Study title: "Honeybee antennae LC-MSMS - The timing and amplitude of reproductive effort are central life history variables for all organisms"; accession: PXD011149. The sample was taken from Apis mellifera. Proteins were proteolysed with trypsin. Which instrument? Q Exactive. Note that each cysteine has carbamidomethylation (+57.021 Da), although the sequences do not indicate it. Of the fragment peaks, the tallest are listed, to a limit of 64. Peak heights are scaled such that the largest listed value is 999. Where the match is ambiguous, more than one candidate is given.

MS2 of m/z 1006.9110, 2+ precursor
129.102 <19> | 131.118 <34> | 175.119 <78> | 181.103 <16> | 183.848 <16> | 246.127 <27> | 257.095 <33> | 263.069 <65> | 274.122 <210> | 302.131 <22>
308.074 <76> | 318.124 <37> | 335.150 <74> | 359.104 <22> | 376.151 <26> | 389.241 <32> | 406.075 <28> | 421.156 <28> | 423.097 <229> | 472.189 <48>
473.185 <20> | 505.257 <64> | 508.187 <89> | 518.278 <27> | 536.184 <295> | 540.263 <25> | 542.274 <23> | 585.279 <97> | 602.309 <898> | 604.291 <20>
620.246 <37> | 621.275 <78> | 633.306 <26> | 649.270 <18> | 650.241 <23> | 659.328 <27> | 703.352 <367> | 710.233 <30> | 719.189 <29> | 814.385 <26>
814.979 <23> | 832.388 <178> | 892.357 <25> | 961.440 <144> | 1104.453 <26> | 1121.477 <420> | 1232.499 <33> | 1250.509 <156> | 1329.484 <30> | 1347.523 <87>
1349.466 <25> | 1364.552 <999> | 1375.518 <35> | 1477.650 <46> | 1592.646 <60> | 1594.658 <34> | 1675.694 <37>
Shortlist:
1) ICM(+15.99)DINECEETPGLCR | 0.99
Modified residues: oxidation on M3; Monoisotopic mass: 2011.8108 Da; Share of listed intensity explained: 88%; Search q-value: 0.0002; Source protein: Fibrillin-2 (LOC100577456, A0A7M7MRJ5); Position in protein: 1108-1123; Precursor neutral mass: 2011.807 Da; Order taken from the database: I1-C2, G13-L14
Ion assignments: 175.119: y1; 246.127: a2; 263.069: internal M(+15.99)D; 274.122: b2; 308.074: internal CM(+15.99); 318.124: y2-17; 335.150: y2; 376.151: internal M(+15.99)DI; 421.156: b3; 423.097: internal CM(+15.99)D; 472.189: b4-64; 505.257: y4; 508.187: a4; 536.184: b4; 585.279: y5-17; 602.309: y5; 621.275: a5; 649.270: b5; 703.352: y6; 814.385: y7-18; 832.388: y7; 892.357: b7; 961.440: y8; 1104.453: y9-17; 1121.477: y9; 1232.499: y10-18; 1250.509: y10; 1347.523: y11-17; 1364.552: y11; 1477.650: y12; 1592.646: y13